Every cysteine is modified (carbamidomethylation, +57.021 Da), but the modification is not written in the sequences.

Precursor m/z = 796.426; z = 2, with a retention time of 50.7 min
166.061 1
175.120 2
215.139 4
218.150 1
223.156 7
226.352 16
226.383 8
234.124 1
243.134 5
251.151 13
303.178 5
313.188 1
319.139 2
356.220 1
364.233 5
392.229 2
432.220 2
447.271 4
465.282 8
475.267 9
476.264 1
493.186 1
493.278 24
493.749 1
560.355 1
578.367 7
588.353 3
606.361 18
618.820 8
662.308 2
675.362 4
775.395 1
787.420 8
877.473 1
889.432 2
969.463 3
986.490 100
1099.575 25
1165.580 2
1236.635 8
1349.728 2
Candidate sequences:
* EILHLPNLTEEQR, 0.99
Mods: none; Molecular formula: C69H114N20O23; Bond coverage: 10 of 12; Source protein: Immunoglobulin G-binding protein A (spa, P38507); Location: 284-296; Protein's organism: Staphylococcus aureus; Measured neutral mass: 1590.837 Da; Peptide ends: one end was not made by the enzyme; Order not fixed by the main ion series: E1-I2, T9-E10
What each peak is: y1 175.120, a2 215.139, int(LH-CO) 223.156, b2 243.134, int(LH) 251.151, y2 303.178, b3 356.220, int(ILH) 364.233, y3 432.220, a4 465.282, b4-H2O 475.267, b4 493.278, y8^2 493.749, a5 578.367, b5-H2O 588.353, b5 606.361, y10^2 618.820, y5 662.308, y11^2 675.362, y6 775.395, precursor-H2O^2 787.420, y7 889.432, y8-NH3 969.463, y8 986.490, y9 1099.575, y10 1236.635, y11 1349.728

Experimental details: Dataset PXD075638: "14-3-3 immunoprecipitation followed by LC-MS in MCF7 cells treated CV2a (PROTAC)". The analysed material came from Homo sapiens. Sample conditions: strain: MCF7; material: cells; extract: pan-14-3-3 immunoprecipitation. Enzyme used for proteolysis: trypsin. Setup: Orbitrap Exploris 480, HCD.